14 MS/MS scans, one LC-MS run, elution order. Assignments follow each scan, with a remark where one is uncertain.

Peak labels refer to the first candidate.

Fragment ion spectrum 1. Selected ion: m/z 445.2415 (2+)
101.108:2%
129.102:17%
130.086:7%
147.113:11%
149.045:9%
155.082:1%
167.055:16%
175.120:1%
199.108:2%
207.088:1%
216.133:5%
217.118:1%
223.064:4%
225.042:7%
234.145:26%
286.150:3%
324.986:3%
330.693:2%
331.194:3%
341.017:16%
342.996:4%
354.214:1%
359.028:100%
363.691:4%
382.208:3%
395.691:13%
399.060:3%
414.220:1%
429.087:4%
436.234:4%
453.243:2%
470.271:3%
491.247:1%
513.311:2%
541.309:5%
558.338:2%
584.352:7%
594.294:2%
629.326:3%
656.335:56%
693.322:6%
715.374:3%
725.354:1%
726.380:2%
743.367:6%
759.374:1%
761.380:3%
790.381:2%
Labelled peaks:
101.108	immonium K
129.102	y1-H2O
130.086	y1-NH3
147.113	y1
216.133	y2-H2O
217.118	y2-NH3
234.145	y2
286.150	b2
382.208	b3-NH3
436.234	parent-H2O 2+
453.243	b4-NH3
470.271	b4
491.247	y5
513.311	a5
541.309	b5
656.335	b6
715.374	a7
725.354	b7-H2O
743.367	b7
Sequence: (+27.99)-TRLAADSK - 75%; alternatively T(+27.99)RLAADSK - 10%

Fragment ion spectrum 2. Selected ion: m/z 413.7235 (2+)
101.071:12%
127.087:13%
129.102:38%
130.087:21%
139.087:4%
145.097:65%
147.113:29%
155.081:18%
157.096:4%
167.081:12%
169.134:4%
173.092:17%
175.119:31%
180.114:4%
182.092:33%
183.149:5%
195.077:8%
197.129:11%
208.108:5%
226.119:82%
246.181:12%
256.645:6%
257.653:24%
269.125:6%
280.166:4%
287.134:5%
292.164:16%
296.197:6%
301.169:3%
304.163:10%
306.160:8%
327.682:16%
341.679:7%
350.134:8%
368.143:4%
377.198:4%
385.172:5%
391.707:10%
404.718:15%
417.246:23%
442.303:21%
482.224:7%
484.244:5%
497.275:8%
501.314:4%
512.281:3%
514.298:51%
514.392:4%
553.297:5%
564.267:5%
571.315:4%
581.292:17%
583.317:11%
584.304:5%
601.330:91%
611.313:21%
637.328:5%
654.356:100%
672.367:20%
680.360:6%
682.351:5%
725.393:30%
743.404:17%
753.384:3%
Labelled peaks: no ion series assigned
Sequence: no peptide assigned

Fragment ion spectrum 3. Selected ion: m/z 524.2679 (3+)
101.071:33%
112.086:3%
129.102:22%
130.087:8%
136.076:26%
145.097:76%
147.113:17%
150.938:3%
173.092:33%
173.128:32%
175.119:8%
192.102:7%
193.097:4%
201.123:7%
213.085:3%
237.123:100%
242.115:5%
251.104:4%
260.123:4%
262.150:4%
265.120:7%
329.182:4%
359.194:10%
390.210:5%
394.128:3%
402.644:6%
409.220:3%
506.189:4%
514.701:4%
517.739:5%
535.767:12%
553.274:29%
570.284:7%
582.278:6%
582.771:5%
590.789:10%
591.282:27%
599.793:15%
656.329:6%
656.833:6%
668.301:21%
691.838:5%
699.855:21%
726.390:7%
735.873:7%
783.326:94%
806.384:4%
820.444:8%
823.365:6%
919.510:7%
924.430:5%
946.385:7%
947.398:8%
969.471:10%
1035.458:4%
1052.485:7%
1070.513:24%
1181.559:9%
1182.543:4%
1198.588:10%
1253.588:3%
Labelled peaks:
101.071	immonium Q
112.086	immonium R-NH3
129.102	y1-H2O
130.087	y1-NH3
145.097	a2
147.113	y1
173.092	b2
173.128	internal SI-CO
201.123	internal SI
213.085	internal PD
237.123	y4 2+
242.115	b3-H2O
260.123	b3
329.182	internal SIQ
359.194	y3
535.767	y9 2+
570.284	y5
590.789	y10-H2O 2+
591.282	y10-NH3 2+
599.793	y10 2+
656.329	y11 2+
656.833	y11 2+ M+1
699.855	y12 2+
726.390	y6
969.471	y8
1070.513	y9
1181.559	y10-NH3
1198.588	y10
Sequence: TASIQTNERPNPDK - 99%
Molecular formula: C64H107N21O25 | Matched intensity: 62% | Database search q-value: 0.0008

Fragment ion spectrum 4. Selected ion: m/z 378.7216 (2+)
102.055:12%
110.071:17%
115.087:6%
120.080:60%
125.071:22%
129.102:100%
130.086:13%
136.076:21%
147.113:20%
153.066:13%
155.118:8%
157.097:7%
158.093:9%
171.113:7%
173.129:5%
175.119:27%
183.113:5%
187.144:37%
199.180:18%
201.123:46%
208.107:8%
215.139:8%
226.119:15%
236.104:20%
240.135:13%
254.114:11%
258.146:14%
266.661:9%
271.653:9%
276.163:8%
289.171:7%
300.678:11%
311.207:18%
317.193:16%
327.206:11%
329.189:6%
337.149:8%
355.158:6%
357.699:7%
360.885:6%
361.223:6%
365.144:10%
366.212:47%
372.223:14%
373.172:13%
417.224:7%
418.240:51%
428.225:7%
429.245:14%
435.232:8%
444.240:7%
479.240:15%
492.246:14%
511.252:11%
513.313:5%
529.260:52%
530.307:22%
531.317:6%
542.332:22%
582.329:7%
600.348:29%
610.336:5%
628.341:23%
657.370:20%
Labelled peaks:
129.102	a2
157.097	b2
158.093	y1-NH3
175.119	y1
208.107	b3-H2O
226.119	b3
300.678	y6 2+
317.193	y3
418.240	y4
513.313	y5-H2O
531.317	y5
582.329	b7
600.348	y6
Sequence: GVS(-18.01)LTAAR - 90%
Molecular formula: C32H57N11O10 | Matched intensity: 27% | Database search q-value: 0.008

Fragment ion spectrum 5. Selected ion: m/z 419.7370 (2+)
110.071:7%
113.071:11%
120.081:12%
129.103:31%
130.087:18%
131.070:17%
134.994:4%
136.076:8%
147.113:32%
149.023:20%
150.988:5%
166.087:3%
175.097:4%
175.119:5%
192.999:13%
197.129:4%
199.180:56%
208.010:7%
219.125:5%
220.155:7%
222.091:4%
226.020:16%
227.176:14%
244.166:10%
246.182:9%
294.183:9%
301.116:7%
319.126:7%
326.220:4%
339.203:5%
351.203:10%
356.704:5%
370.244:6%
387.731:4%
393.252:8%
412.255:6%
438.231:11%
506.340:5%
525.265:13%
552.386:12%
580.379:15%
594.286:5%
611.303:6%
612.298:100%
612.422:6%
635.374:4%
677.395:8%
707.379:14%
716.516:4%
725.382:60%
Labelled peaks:
120.081	immonium F
129.103	y1-H2O
130.087	y1-NH3
147.113	y1
199.180	a2
227.176	b2
294.183	y2
319.126	internal SSSG
351.203	y3
438.231	y4
525.265	y5
594.286	y6-H2O
612.298	y6
707.379	y7-H2O
725.382	y7
Sequence: ILSSSGFK - 99%
Molecular formula: C38H63N9O12 | Matched intensity: 60% | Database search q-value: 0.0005

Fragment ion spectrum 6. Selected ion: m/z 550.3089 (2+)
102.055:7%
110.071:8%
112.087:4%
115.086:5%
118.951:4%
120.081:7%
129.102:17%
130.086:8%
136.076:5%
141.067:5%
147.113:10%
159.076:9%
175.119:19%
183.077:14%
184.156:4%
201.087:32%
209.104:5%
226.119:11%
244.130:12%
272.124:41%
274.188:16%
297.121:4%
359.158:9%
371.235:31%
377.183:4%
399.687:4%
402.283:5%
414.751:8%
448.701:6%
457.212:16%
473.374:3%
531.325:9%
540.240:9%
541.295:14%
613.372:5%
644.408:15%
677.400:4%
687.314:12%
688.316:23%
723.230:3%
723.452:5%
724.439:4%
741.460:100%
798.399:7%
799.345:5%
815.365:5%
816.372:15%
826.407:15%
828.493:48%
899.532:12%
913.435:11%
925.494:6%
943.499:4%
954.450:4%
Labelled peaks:
102.055	a1
112.087	immonium R-NH3
129.102	y1-H2O
130.086	y1-NH3
141.067	internal AS-H2O
147.113	y1
159.076	internal AS
183.077	b2-H2O
201.087	b2
244.130	a3
272.124	b3
359.158	b4
371.235	y6 2+
402.283	y3
414.751	y7 2+
531.325	y4
644.408	y5
723.452	y6-H2O
724.439	y6-NH3
741.460	y6
828.493	y7
899.532	y8
Sequence: (+27.99)-TAASPIERVK - 90%
Molecular formula: C47H82N14O16 | Matched intensity: 61% | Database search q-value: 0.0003

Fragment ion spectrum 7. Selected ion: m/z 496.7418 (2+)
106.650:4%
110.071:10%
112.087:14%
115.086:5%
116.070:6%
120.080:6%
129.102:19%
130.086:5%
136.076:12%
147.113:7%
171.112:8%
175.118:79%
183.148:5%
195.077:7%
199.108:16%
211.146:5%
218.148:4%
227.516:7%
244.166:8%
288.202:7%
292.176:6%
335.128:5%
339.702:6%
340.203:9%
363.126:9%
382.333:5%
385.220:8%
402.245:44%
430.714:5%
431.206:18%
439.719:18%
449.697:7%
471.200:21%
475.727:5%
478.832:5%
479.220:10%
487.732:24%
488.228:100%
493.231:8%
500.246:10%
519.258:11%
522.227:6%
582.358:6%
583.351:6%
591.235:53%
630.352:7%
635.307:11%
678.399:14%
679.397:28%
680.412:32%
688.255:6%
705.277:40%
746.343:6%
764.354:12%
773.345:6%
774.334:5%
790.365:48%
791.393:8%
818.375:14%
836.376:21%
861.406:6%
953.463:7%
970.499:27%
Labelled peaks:
112.087	immonium R-NH3
175.118	y1
195.077	b2-NH3
288.202	y2
335.128	a3
363.126	b3
385.220	y3-NH3
402.245	y3
430.714	y7-H2O 2+
431.206	y7-NH3 2+
439.719	y7 2+
487.732	parent-H2O 2+
488.228	parent-NH3 2+
500.246	y4-NH3
591.235	b5
630.352	y5
688.255	b6-NH3
705.277	b6
764.354	y6-NH3
861.406	y7-NH3
Sequence: NPEIDNLR with a sodium ion in place of a proton (+21.982 Da); the site is not settled - 90%

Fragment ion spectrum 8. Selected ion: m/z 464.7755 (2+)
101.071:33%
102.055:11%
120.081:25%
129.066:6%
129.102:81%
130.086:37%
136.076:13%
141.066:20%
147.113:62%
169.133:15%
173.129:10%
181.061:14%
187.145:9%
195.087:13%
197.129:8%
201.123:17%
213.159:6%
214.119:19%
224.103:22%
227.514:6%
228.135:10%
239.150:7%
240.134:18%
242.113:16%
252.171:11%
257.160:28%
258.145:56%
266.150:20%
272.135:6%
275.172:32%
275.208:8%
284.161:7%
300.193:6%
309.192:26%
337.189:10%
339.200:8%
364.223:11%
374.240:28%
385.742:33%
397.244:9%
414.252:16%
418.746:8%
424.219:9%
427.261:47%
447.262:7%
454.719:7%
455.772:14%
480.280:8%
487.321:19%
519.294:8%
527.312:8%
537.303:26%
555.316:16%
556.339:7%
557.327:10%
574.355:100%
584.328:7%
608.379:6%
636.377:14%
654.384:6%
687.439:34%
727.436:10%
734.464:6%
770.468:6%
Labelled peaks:
101.071	immonium Q
129.102	y1-H2O
130.086	y1-NH3
141.066	b2-H2O
147.113	y1
169.133	internal T(-18.01)L-CO
173.129	internal LS-CO
197.129	internal T(-18.01)L
201.123	internal LS
213.159	internal LV
214.119	a3
224.103	b3-H2O
228.135	internal VQ
242.113	b3
257.160	y2-H2O
258.145	y2-NH3
266.150	internal T(-18.01)LS-H2O
275.172	y2
284.161	internal T(-18.01)LS
300.193	internal SLV
337.189	b4-H2O
374.240	y3
385.742	y7 2+
397.244	internal T(-18.01)LSL
424.219	b5-H2O
427.261	y8-H2O 2+
455.772	parent-H2O 2+
487.321	y4
537.303	b6-H2O
555.316	b6
556.339	y5-H2O
557.327	y5-NH3
574.355	y5
636.377	b7-H2O
654.384	b7
687.439	y6
770.468	y7
Sequence: GTT(-18.01)LSLVQK - 60%; alternatively GT(-18.01)TLSLVQK - 30%

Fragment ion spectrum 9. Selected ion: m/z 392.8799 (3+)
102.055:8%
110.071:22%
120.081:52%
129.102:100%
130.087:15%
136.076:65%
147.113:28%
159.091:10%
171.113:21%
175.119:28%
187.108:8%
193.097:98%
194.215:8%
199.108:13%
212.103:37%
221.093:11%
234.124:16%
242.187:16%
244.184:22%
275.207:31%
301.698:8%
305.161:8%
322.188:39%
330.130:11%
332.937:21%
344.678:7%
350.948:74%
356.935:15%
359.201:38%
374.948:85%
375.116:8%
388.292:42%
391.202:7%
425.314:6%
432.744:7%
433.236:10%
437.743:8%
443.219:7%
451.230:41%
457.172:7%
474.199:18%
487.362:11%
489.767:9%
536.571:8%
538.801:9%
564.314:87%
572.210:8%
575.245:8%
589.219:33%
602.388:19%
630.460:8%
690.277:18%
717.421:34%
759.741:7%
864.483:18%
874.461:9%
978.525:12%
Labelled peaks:
102.055	immonium E
120.081	immonium F
129.102	y1-H2O
130.087	y1-NH3
147.113	y1
234.124	a2
242.187	y2-H2O
244.184	y4 2+
301.698	y5 2+
388.292	y3
474.199	b4-H2O
487.362	y4
575.245	b5
602.388	y5
690.277	b6
Sequence: FNTET(-18.01)DVKIK - 45%; alternatively FNT(-18.01)ETDVKIK - 25%; alternatively FNTE(-18.01)TDVKIK - 20%

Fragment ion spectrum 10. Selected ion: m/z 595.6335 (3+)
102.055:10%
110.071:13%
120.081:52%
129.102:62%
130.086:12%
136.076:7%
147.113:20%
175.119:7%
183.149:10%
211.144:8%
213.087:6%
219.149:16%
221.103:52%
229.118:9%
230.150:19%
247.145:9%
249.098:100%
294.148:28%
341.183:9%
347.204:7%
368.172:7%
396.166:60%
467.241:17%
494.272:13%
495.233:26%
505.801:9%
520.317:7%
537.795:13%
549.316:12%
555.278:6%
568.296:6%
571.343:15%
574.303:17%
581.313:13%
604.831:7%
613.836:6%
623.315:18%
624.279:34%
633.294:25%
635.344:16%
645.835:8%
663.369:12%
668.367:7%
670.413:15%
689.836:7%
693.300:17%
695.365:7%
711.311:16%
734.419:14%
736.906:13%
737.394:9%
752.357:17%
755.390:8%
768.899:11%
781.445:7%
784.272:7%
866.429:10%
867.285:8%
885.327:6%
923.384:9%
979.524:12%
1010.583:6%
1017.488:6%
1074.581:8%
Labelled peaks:
102.055	immonium E
110.071	immonium H
120.081	immonium F
129.102	y1-H2O
130.086	y1-NH3
147.113	y1
213.087	internal PD
219.149	internal FV-CO
221.103	a2
229.118	internal VE
230.150	y2-CH4SO
247.145	internal FV
249.098	b2
294.148	y2
341.183	internal PDK
368.172	a3
396.166	b3
467.241	a4
495.233	b4
505.801	y9-CH4SO 2+
520.317	y4
537.795	y9 2+
549.316	y10-CH4SO 2+
555.278	internal PDKVD
571.343	y5-CH4SO
574.303	parent-CH4SO 3+
581.313	y10 2+
613.836	y11-CH4SO 2+
624.279	b5
633.294	b11 2+
635.344	y5
645.835	y11 2+
663.369	y12-CH4SO 2+
670.413	y6-CH4SO
689.836	b12 2+
693.300	b6-H2O
695.365	y12 2+
711.311	b6
734.419	y6
736.906	y13-CH4SO 2+
768.899	y13 2+
923.384	b8
1010.583	y9-CH4SO
1074.581	y9
Sequence: (-18.01)-EHFVESPDKVDLIM(+15.99)K - 75%

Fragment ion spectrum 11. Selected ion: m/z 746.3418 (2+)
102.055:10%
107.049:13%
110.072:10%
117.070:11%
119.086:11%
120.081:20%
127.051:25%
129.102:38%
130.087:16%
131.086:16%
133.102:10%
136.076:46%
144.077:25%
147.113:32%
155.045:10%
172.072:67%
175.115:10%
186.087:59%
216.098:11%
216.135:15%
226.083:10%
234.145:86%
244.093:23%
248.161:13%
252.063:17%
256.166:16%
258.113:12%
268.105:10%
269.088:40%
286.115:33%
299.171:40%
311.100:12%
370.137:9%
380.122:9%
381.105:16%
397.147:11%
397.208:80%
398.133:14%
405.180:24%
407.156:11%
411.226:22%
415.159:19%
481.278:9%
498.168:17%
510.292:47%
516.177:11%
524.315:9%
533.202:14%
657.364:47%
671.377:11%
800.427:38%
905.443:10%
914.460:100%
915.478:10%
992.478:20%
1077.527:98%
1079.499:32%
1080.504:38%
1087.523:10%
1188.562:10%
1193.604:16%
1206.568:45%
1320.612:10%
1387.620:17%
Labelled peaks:
102.055	immonium E
120.081	immonium F
129.102	y1-H2O
130.087	y1-NH3
136.076	immonium Y
144.077	a2
147.113	y1
155.045	b2-NH3
172.072	b2
216.098	internal NE-CO
216.135	y2-H2O
226.083	internal NE-H2O
234.145	y2
244.093	internal NE
268.105	b3-H2O
269.088	b3-NH3
286.115	b3
397.147	b4-H2O
397.208	y3
398.133	b4-NH3
405.180	internal NE(+14.02)F
407.156	internal NEY
415.159	b4
510.292	y4
657.364	y5
800.427	y6
914.460	y7
1077.527	y8
1188.562	y9-H2O
1206.568	y9
1320.612	y10
Sequence: NGNEYNE(+14.02)FLYSK - 90%
Molecular formula: C67H94N16O23 | Matched intensity: 65% | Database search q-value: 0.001

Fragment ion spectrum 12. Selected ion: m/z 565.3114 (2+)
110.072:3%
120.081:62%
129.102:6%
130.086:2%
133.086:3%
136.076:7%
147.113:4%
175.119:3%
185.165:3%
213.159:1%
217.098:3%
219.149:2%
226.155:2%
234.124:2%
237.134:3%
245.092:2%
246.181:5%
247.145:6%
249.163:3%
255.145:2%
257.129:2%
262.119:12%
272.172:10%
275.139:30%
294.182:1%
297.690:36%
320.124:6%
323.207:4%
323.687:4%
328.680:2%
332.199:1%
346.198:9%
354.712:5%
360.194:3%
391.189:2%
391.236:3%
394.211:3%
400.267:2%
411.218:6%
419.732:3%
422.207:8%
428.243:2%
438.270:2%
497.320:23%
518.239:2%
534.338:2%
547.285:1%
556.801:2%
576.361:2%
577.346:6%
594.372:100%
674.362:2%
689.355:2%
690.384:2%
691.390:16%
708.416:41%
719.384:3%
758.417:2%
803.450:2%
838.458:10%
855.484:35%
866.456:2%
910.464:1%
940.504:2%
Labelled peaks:
120.081	immonium F
175.119	y1
226.155	internal PK
234.124	internal FN-CO
247.145	a2
249.163	y4 2+
255.145	y2-NH3
257.129	b2-H2O
262.119	internal FN
272.172	y2
275.139	b2
297.690	y5 2+
323.207	internal PPK
346.198	y6-NH3 2+
354.712	y6 2+
394.211	a3
400.267	y3
419.732	y7-NH3 2+
422.207	b3
428.243	y7 2+
497.320	y4
518.239	b4-H2O
556.801	parent-NH3 2+
577.346	y5-NH3
594.372	y5
691.390	y6-NH3
708.416	y6
838.458	y7-NH3
855.484	y7
Sequence: (+27.99)-FVFNPPKPR - 85%
Molecular formula: C55H80N14O12 | Matched intensity: 82% | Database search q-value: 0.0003

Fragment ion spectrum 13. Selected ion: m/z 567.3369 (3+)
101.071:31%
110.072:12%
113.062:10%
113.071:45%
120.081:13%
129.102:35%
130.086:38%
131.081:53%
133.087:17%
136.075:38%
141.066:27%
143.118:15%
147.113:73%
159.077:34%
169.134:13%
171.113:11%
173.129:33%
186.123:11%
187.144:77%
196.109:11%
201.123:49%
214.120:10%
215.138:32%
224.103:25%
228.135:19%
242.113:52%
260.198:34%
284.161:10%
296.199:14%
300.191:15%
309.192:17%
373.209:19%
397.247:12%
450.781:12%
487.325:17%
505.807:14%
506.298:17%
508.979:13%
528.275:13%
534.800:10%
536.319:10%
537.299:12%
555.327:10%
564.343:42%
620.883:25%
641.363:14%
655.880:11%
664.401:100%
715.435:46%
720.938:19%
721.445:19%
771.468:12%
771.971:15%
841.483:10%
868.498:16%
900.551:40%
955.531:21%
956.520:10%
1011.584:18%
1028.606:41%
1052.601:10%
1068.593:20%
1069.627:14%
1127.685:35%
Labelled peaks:
101.071	immonium Q
129.102	y1-H2O
130.086	y1-NH3
131.081	a2
141.066	b2-H2O
147.113	y1
159.077	b2
173.129	internal LS-CO
187.144	y3 2+
201.123	internal LS
215.138	internal TL
228.135	internal VQ
242.113	b3-H2O
260.198	y2
300.191	internal SLV
373.209	b4
450.781	y7 2+
487.325	y4
505.807	y8-H2O 2+
506.298	y8-NH3 2+
528.275	internal VQK(+57.02)D
564.343	y9 2+
620.883	y10 2+
664.401	y11 2+
715.435	y6
720.938	y12 2+
721.445	y12 2+ M+1
771.468	y13 2+
771.971	y13 2+ M+1
900.551	y7
1011.584	y8-NH3
1028.606	y8
1127.685	y9
Sequence: GTTLSLVQK(+57.02)DINLLK - 90%
Molecular formula: C75H134N20O24 | Matched intensity: 70% | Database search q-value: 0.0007

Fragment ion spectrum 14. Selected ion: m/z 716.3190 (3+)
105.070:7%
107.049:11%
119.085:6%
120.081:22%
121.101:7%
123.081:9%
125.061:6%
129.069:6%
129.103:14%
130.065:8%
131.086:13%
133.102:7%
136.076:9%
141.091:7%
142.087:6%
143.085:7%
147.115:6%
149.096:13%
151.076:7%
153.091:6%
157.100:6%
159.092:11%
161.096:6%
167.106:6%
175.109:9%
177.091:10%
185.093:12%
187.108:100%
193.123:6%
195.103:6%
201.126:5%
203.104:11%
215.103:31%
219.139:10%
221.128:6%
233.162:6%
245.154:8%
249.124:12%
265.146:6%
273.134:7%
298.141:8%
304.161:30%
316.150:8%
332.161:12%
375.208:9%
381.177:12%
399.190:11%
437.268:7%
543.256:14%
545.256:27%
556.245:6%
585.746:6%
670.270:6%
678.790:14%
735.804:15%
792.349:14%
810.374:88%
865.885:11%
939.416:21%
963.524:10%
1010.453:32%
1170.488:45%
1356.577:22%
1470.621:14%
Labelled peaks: no ion series assigned
Sequence: not identified

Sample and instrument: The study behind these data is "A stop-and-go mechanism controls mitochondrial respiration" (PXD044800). Organism: Saccharomyces cerevisiae. Sample conditions: material: mitochondria. Protease for the digest: trypsin. Analysis was carried out on Orbitrap Exploris 480.